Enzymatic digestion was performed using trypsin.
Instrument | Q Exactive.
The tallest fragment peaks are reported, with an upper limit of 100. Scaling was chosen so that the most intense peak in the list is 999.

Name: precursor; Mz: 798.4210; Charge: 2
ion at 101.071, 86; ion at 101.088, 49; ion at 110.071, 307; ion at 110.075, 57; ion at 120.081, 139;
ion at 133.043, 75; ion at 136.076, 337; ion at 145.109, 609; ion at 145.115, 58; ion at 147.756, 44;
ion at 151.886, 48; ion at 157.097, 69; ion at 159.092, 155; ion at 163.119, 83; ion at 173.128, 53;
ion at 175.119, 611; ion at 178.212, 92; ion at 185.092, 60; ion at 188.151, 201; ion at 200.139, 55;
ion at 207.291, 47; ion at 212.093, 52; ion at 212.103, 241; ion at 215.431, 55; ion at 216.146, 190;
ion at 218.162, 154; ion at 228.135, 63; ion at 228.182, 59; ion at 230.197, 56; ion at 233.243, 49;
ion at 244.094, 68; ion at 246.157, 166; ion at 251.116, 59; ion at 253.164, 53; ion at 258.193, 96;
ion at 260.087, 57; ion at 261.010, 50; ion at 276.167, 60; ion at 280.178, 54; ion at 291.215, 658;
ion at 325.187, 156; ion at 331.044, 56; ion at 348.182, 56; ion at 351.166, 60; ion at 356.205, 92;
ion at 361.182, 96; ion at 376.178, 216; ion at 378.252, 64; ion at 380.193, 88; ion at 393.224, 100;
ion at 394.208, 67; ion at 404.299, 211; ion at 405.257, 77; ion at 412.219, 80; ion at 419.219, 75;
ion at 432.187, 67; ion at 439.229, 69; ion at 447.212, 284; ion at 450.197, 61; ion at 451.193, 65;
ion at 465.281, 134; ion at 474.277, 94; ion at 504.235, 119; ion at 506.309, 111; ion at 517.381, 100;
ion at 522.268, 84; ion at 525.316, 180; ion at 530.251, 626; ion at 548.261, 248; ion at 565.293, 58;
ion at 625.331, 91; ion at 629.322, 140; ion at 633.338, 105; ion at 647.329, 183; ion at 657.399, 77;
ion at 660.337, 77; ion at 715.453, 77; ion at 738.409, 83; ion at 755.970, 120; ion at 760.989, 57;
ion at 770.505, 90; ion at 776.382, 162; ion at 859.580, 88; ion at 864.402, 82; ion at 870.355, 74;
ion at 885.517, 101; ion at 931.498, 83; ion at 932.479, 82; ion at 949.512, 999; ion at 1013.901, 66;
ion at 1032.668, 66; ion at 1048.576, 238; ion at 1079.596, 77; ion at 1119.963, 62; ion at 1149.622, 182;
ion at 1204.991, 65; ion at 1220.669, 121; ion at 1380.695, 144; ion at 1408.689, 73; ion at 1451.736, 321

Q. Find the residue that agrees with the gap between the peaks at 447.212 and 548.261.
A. The residue matching the gap of 101.049 is threonine (T), residue mass 101.048.

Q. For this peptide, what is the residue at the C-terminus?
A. Arginine [R].

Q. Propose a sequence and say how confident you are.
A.
#1 [iTRAQ4plex]-AC[Carbamidomethyl]ATVPNLSVYTR (confident, 99%)

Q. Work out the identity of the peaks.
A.
ion	m/z
y8+	949.512
b4-H2O+	530.251
y1+	175.119
tag ion	145.109
Y immonium	136.076
b3+	447.212
b4+	548.261
y9+	1048.576
b2+	376.178
a1+	188.151
b1+	216.146
b5+	647.329
y10+	1149.622
PNL internal	325.187
y12+	1380.695
b5-H2O+	629.322
y11+	1220.669
y5+	625.331
y6+	738.409
y8-H2O+	931.498
y8-NH3+	932.479
TVPN internal	412.219
C(cam) immonium	133.043
a3+	419.219
y3+	439.229
C[Carbamidomethyl]ATV internal	432.187
y2+	276.167
a2+	348.182